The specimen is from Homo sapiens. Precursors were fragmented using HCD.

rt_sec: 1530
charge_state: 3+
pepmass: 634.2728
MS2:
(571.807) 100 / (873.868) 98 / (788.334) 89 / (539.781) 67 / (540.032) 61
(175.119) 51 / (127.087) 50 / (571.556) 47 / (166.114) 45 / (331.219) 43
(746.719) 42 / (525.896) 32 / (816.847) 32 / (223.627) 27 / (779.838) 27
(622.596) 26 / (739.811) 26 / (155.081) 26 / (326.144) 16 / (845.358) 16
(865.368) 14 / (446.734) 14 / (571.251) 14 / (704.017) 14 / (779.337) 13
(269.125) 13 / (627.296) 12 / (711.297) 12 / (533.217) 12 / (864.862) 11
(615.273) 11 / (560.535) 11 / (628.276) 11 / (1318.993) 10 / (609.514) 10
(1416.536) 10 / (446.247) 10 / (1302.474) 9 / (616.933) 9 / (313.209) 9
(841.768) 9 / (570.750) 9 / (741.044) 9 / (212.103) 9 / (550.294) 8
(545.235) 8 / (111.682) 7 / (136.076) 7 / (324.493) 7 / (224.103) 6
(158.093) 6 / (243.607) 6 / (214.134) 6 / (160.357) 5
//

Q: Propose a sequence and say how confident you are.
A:
* GPGGGPGGSHMGGNYGDDRR (very strong, 99%)

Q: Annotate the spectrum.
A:
175.119	y1 +R
331.219	y2 +R
166.114	y2++
446.247	y3 +D
223.627	y3++
570.750	y10++
711.297	y13++ +GSH
739.811	y14++ +G
788.334	y15++ +P
816.847	y16++ +G
845.358	y17++ +G
873.868	y18++ +G
155.081	b2 +GP
212.103	b3 +G
269.125	b4 +G
326.144	b5 +G
158.093	y1-NH3
313.209	y2-H2O
779.337	y15-H2O++
864.862	y18-H2O++
127.087	a2
628.276	precursor-H2O+++
136.076	Imm-Y
865.368	y18-H2O++ M+1

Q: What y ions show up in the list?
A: y1, y2, y3, y10, y13, y14, y15, y16, y17 and y18.

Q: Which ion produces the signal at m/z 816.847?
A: The identity of the m/z 816.847 peak is y16++: the last 16 residues (GPGGSHMGGNYGDDRR), charge 2+.

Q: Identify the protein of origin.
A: RNA-binding protein FUS (FUS, P35637), residues 454 to 473.